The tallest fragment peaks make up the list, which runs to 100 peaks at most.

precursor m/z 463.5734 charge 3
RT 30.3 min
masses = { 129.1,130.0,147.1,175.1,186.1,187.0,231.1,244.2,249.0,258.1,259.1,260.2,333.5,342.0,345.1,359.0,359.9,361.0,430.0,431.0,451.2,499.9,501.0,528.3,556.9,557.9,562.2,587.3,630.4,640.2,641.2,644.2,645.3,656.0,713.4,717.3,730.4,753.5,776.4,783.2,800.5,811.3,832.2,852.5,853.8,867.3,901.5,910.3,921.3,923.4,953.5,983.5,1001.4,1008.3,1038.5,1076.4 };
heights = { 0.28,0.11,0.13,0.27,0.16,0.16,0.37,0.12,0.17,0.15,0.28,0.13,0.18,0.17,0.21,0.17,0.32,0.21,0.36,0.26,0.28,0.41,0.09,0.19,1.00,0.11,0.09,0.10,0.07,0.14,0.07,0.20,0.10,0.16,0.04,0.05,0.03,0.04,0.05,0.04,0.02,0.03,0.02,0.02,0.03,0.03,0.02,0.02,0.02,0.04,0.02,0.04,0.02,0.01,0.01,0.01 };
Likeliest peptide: EFGGPTRPVSWR (almost certain)
PTMs: none; Formula: C63H93N19O17; Calculated mass: 1387.6997 Da; Intensity explained: 42%; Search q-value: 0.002; From protein: Dynactin subunit 1 (dctn1.L, A0A8J1N155); Protein positions: 25-36; Neutral mass: 1387.698 Da
Assigned peaks: y1 175.1, y5 644.2, y6 800.5, y7 901.5, y7^2 451.2, y8^2 499.9, y8^3 333.5, y9^2 528.3, y10^2 556.9, y11^2 630.4, y6-NH3 783.2, b2-H2O 259.1, b9-H2O 923.4, a2 249.0, y5 iso1 645.3

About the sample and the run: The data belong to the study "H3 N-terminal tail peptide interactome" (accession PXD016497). This sample is of Xenopus laevis origin. Experimental condition: material: egg extract; extract: biotinylated H3.3 N-terminal tail peptide pull-down, streptavidin beads. Enzyme used for proteolysis: trypsin. Acquisition: HCD on Orbitrap Fusion. The fragment scans are low resolution (about ±0.5 m/z).